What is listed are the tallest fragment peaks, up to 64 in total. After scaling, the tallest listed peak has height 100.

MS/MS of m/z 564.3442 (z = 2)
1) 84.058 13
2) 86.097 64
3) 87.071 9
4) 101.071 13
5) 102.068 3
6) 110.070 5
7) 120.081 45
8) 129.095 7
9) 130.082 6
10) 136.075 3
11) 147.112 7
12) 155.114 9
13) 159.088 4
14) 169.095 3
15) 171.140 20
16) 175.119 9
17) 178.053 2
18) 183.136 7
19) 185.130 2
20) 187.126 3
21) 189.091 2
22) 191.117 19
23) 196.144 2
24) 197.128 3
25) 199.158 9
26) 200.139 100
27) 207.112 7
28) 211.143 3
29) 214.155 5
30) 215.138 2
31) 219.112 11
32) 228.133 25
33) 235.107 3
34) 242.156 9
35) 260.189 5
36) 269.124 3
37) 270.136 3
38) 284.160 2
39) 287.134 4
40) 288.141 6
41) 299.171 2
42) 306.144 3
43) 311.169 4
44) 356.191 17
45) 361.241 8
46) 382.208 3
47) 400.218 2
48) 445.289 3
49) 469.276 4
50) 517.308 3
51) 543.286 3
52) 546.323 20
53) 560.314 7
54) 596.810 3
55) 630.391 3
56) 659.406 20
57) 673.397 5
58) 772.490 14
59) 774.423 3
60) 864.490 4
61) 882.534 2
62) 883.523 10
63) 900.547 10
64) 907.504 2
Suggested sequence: [Carbamidomethyl]-GLQILGQTLK (70%)
Observed mass: 1126.674 Da
Fragment assignments: a(2) 200.139, imm L/I 86.097, b(2) 228.133, y(5) 546.323, y(6) 659.406, b(3) 356.191, y(7) 772.490, imm Q 101.071, y(8) 900.547, y(8)-NH3 883.523, y(3) 361.241, y(1) 147.112, b(4) 469.276, internal GQT 287.134, internal GQT-H2O 269.124, internal TL-H2O 197.128, y(8)-H2O 882.534, internal LGQT 400.218, internal LGQ 299.171, internal TL 215.138

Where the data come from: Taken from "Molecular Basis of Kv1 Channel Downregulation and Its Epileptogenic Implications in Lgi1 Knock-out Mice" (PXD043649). Material from Mus musculus was analysed. Experimental condition: extract: anti-Kv1.2 immunoprecipitate (CHAPS-solubilised). enzyme=trypsin. Measured on Q Exactive.